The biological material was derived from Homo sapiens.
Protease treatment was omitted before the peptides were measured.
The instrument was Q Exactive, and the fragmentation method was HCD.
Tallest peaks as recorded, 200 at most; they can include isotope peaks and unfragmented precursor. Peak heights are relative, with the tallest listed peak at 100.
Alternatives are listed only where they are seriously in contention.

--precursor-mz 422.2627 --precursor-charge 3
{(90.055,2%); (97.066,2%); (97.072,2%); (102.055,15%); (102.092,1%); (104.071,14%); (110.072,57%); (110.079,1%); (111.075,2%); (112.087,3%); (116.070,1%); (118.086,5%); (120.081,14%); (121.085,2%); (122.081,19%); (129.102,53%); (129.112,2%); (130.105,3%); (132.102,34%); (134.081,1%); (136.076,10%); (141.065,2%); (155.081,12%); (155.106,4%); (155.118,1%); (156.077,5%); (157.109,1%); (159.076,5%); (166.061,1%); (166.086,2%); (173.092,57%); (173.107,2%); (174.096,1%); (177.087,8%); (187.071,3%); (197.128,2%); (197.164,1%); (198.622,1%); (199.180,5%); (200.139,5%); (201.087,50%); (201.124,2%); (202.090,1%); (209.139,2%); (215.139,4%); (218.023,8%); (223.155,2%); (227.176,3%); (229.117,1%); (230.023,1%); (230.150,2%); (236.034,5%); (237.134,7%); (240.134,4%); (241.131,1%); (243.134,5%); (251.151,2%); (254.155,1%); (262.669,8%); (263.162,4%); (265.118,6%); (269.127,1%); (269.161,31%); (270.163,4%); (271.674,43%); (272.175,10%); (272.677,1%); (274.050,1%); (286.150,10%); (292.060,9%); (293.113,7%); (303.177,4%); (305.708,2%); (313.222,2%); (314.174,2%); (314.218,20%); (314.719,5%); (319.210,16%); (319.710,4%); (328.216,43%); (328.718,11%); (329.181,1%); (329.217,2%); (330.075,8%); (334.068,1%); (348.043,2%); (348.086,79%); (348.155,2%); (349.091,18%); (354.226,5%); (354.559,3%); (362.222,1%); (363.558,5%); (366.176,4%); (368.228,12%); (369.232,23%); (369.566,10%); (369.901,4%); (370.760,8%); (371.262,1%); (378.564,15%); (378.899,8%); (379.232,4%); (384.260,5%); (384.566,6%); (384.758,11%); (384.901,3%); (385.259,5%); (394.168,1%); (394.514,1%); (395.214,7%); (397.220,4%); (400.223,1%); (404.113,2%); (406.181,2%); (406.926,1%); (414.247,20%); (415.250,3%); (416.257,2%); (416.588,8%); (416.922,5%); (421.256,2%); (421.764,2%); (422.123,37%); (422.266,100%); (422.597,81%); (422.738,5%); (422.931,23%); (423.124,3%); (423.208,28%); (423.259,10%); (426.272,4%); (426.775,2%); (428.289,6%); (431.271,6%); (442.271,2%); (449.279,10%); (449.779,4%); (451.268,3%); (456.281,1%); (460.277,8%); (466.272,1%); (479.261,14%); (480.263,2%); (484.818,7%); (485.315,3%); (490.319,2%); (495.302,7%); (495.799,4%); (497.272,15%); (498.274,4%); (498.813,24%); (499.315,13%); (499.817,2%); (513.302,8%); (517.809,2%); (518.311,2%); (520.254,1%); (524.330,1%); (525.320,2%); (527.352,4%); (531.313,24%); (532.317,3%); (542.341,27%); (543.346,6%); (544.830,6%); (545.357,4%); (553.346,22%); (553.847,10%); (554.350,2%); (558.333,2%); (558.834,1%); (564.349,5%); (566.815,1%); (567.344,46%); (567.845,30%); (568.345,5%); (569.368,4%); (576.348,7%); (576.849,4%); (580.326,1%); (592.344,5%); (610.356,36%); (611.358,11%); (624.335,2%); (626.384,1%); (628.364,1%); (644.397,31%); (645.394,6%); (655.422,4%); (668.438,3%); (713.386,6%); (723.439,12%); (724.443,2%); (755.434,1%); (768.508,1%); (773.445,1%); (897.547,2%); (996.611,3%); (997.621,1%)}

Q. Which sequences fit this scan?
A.
1. REKKILEVHI, almost certain, 99%

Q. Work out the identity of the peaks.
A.
y1+	132.102
y2+	269.161
y3+	368.228
y4+	497.272
y5+	610.356
y6+	723.439
y6++	362.222
y7++	426.272
y8++	490.319
b2+	286.150
b3+	414.247
b4+	542.341
b4++	271.674
b5+	655.422
b5++	328.216
b6+	768.508
b6++	384.758
b7+	897.547
b7++	449.279
b8+	996.611
b8++	498.813
b9++	567.344
y2-H2O+	251.151
y4-H2O+	479.261
y4-H2O++	240.134
y5-H2O+	592.344
b2-NH3+	269.127
b3-NH3+	397.220
b3-H2O++	198.622
b4-H2O+	524.330
b4-H2O++	262.669
b4-NH3++	263.162
b5-H2O++	319.210
b9-H2O++	558.333
a1+	129.112
precursor-NH3+++	416.588
precursor+++	422.266
int IL-CO	199.180
int EV-CO	201.124
int VH-CO	209.139
int LE-CO	215.139
int IL	227.176
int EV	229.117
int VH	237.134
int LE	243.134
int EVH	366.176
imm E	102.055
imm H	110.072
imm R-NH3	112.087
imm H M+1	111.075
y2+ M+1	270.163
b4++ M+1	272.175
b4++ M+2	272.677
b5-H2O++ M+1	319.710
b5++ M+1	328.718
b5++ M+2	329.217
b6++ M+1	385.259
b3+ M+1	415.250
precursor-NH3+++ M+1	416.922
precursor+++ M+1	422.597
precursor+++ M+2	422.931
y7++ M+1	426.775
b7++ M+1	449.779
y4-H2O+ M+1	480.263
y4+ M+1	498.274
b8++ M+1	499.315
b8++ M+2	499.817
b4+ M+1	543.346
b9-H2O++ M+1	558.834
b9++ M+1	567.845
b9++ M+2	568.345
y5+ M+1	611.358
y6+ M+1	724.443
b8+ M+1	997.621

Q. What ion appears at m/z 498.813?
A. Peak m/z 498.813 -> b8++: the first 8 residues (REKKILEV), charge 2+.

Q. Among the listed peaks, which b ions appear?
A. b2, b3, b4, b5, b6, b7, b8 and b9.

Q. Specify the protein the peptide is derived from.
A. DnaJ homolog subfamily A member 1 (DNAJA1, P31689), residues 203 to 212.